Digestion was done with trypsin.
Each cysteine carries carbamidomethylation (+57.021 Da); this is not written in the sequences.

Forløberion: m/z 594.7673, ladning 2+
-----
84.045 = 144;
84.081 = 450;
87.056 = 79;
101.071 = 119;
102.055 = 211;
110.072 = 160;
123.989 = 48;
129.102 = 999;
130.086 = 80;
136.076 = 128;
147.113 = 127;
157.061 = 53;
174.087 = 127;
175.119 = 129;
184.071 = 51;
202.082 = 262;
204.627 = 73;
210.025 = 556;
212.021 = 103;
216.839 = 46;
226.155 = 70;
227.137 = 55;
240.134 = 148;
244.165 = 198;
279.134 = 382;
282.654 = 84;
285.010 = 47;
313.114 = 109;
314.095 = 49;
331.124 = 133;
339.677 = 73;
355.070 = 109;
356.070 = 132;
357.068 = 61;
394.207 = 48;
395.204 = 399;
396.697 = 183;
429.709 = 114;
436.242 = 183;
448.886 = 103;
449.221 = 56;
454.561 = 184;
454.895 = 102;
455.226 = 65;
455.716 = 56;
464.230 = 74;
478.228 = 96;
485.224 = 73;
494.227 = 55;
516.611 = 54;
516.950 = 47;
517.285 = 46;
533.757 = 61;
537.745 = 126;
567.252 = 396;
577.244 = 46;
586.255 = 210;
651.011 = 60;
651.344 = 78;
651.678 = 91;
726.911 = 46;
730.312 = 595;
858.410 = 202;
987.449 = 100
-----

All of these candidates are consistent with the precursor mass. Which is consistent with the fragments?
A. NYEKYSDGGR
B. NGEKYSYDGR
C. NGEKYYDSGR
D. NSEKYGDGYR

Select D (NSEKYGDGYR). Matching b and y ions: 2 for A, 2 for B, 2 for C and 11 for D.

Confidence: confident
Ion assignments: 730.312 = y6 | 84.081 = imm(K-NH3) | 395.204 = y3 | 567.252 = y5 | 202.082 = b2 | 102.055 = imm(E) | 586.255 = p-NH3(2+) | 858.410 = y7 | 84.045 = imm(E-H2O) | 331.124 = b3 | 175.119 = y1 | 136.076 = imm(Y) | 174.087 = a2 | 537.745 = y9(2+) | 429.709 = y7(2+) | 313.114 = b3-H2O | 987.449 = y8 | 478.228 = int(EKYG) | 87.056 = a1 | 485.224 = y8-H2O(2+) | 494.227 = y8(2+) | 184.071 = b2-H2O | 314.095 = b3-NH3